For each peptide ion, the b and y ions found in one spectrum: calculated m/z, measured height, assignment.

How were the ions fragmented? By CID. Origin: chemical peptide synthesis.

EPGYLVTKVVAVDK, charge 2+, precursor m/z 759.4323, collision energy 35
262.140 11 y2
361.208 4 y3
430.266 2 y8++
432.245 9 y4
447.187 1 b4
531.314 6 y5
536.342 2 y10++
560.271 3 b5
617.874 3 y11++
630.382 7 y6
646.385 26 y12++
659.340 6 b6
686.380 1 b13++
694.911 100 y13++
859.525 30 y8
958.593 29 y9
987.551 3 b9
1071.677 21 y10
1086.619 4 b10
1157.656 3 b11
1234.741 2 y11
1256.725 7 b12
1291.762 2 y12
1371.752 6 b13

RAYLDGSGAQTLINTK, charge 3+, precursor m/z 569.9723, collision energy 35
248.160 8 y2
310.164 4 b5++
345.213 8 y6++
362.203 32 y3
391.209 6 b3
409.243 8 y7++
410.701 8 b8++
444.761 6 y8++
446.220 40 b9++
473.272 6 y9++
475.287 47 y4
504.293 9 b4
510.249 28 b10++
516.788 4 y10++
545.299 11 y11++
560.773 100 b11++
588.372 28 y5
602.812 8 y12++
617.315 55 b12++
619.320 8 b5
659.354 6 y13++
673.857 62 b13++
676.341 9 b6
689.419 34 y6
730.878 26 b14++
740.886 11 y14++
763.373 15 b7
776.404 4 y15++
781.402 23 b15++
817.478 21 y7
820.395 23 b8
888.515 2 y8
891.432 9 b9
1019.490 4 b10

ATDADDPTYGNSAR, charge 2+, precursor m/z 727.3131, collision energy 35
246.156 2 y2
288.119 4 b3
333.188 6 y3
359.156 7 b4
433.212 2 y8++
447.231 5 y4
474.183 15 b5
490.725 1 y9++
504.252 39 y5
583.757 2 y11++
589.210 43 b6
641.271 19 y12++
667.316 16 y6
691.795 2 y13++
768.363 5 y7
787.310 8 b8
865.416 100 y8
950.374 20 b9
980.443 34 y9
1007.395 3 b10
1095.470 22 y10
1121.438 5 b11
1166.507 7 y11
1208.470 3 b12
1279.507 2 b13
1281.534 5 y12

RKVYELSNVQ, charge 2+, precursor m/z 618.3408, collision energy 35
246.145 11 y2
285.203 4 b2
360.188 2 y3
384.272 9 b3
438.751 3 b7++
447.220 9 y4
495.772 17 b8++
540.290 3 y9++
545.306 100 b9++
547.335 20 b4
560.304 14 y5
676.378 21 b5
689.346 4 y6
789.462 31 b6
852.410 5 y7
876.494 12 b7
951.478 2 y8
990.537 24 b8
1079.573 2 y9
1089.605 52 b9

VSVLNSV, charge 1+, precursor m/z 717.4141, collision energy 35
286.176 9 b3
319.161 13 y3
399.260 24 b4
432.245 20 y4
513.303 50 b5
531.314 24 y5
600.335 100 b6
618.346 19 y6

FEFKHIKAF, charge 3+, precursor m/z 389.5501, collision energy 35
166.086 16 y1
237.123 5 y2
239.655 2 y4++
276.644 16 b4++
277.118 34 b2
308.184 38 y5++
345.174 6 b5++
365.218 10 y3
372.232 7 y6++
424.187 5 b3
445.766 100 y7++
465.763 10 b7++
478.302 21 y4
501.282 59 b8++
510.287 82 y8++
552.282 2 b4
615.361 19 y5
743.456 2 y6
802.425 2 b6

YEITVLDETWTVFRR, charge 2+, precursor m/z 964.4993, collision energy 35
293.113 8 b2
331.220 1 y2
406.197 6 b3
478.288 3 y3
483.269 8 y7++
507.245 3 b4
547.791 86 y8++
577.357 2 y4
605.304 6 y9++
606.313 8 b5
661.846 10 y10++
678.405 4 y5
711.380 6 y11++
719.397 7 b6
761.904 16 y12++
818.446 100 y13++
834.424 10 b7
864.484 6 y6
877.443 2 b14++
882.968 5 y14++
1094.574 63 y8
1209.601 5 y9
1322.685 14 y10
1421.754 1 y11
1522.801 2 y12
1753.880 13 b14

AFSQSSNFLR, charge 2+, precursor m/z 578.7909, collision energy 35
175.119 6 y1
219.113 23 b2
288.203 15 y2
306.145 12 b3
426.222 5 y7++
434.203 12 b4
435.271 17 y3
469.738 100 y8++
521.235 18 b5
543.272 13 y9++
549.314 18 y4
608.267 4 b6
636.346 47 y5
722.310 5 b7
723.378 94 y6
851.437 29 y7
869.379 9 b8
938.469 100 y8
982.463 17 b9

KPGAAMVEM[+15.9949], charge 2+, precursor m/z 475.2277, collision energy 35
166.053 31 y1
213.129 7 b5++
226.155 7 b2
295.096 26 y2
354.214 13 b4
392.705 3 b8++
394.164 15 y3
425.251 12 b5
525.205 6 y4
556.291 25 b6
596.242 9 y5
655.360 88 b7
724.300 4 y7
784.402 100 b8
821.353 1 y8

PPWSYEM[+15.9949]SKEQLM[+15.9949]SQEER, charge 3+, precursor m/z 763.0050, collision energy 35
304.162 83 y2
381.192 17 b3
433.204 17 y3
454.711 8 y7++
468.224 17 b4
561.263 25 y4
561.750 17 b9++
583.261 17 y9++
626.271 33 b10++
631.287 33 b5
647.309 17 y10++
648.295 100 y5
690.825 58 y11++
746.842 58 b12++
795.330 67 y6
820.360 17 b13++
828.864 8 y13++
907.365 25 b7
908.414 67 y7
910.396 42 y14++
953.911 75 y15++
992.427 33 b16++
994.398 33 b8
1036.473 58 y8
1046.951 50 y16++
1056.948 42 b17++
1095.478 50 y17++
1122.492 17 b9
1165.515 25 y9

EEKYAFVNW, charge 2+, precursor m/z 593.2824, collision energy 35
205.097 27 y1
259.092 4 b2
319.140 46 y2
384.682 4 b6++
387.187 3 b3
418.208 27 y3
434.216 8 b7++
464.240 6 y7++
491.237 42 b8++
528.761 10 y8++
550.251 5 b4
565.277 100 y4
621.288 7 b5
636.314 3 y5
768.356 5 b6
799.377 6 y6
867.425 18 b7
927.472 6 y7
981.468 29 b8
1056.515 2 y8

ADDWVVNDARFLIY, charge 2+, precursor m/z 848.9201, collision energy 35
295.165 3 y2
555.318 3 y4
555.801 1 y9++
571.765 4 b10++
587.246 2 b5
645.299 16 b11++
686.314 3 b6
698.375 3 y11++
701.841 77 b12++
711.419 3 y5
758.383 100 b13++
782.456 4 y6
800.357 2 b7
915.384 1 b8
986.421 2 b9
1011.526 4 y8
1110.594 2 y9
1142.522 8 b10
1209.663 1 y10
1289.591 4 b11
1402.675 17 b12

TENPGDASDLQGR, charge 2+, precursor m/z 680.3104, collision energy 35
231.098 12 b2
232.140 4 y2
345.140 11 b3
360.199 4 y3
442.193 1 b4
459.717 4 y9++
473.283 12 y4
499.215 4 b5
508.244 33 y10++
565.265 100 y11++
588.310 7 y5
614.242 9 b6
629.787 3 y12++
675.342 7 y6
746.379 13 y7
772.311 3 b8
861.406 11 y8
887.338 2 b9
918.428 8 y9
1000.422 3 b10
1015.480 74 y10
1128.480 6 b11
1129.523 14 y11
1185.502 2 b12

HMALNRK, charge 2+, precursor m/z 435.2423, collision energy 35
147.113 1 y1
269.107 56 b2
301.193 3 y5++
340.144 10 b3
362.190 18 b6++
366.713 19 y6++
417.257 16 y3
453.228 3 b4
530.341 16 y4
567.271 1 b5
601.378 100 y5
723.372 2 b6
732.419 38 y6